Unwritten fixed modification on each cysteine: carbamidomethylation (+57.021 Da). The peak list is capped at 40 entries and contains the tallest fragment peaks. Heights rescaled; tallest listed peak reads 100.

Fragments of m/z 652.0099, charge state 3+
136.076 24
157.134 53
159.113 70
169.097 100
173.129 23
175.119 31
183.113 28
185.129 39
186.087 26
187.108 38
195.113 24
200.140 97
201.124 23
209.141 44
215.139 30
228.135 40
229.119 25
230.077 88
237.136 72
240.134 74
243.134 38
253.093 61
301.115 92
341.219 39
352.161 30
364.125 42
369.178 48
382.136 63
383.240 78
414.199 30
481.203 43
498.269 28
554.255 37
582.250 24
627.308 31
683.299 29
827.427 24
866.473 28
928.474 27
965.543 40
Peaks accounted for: y3 383.240, y4 498.269, y5 627.308, y7 827.427, y8 928.474, b2 187.108, b2-H2O 169.097, b3-H2O 240.134, a2 159.113, int DNA 301.115, int DHV 352.161, int EDH-H2O 364.125, int EDH 382.136, int ALDN 414.199, int VEDH 481.203
Proposed peptide: VSALDNALELTTVEDHVK (90%)
Calculated monoisotopic mass: 1953.0055 Da
Precursor mass error: +1.2 ppm
Explained intensity: 43%
From protein: Solute carrier family 12 member 1 (SLC12A1, Q13621)
Precursor neutral mass: 1953.008 Da
Order not fixed by the main ion series: V1-S2, A3-L10, T12-V13, H16-K18

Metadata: In terms of species, the sample is from Homo sapiens. Recorded for this sample: material: urinary exosomes. Fragmentation method: HCD.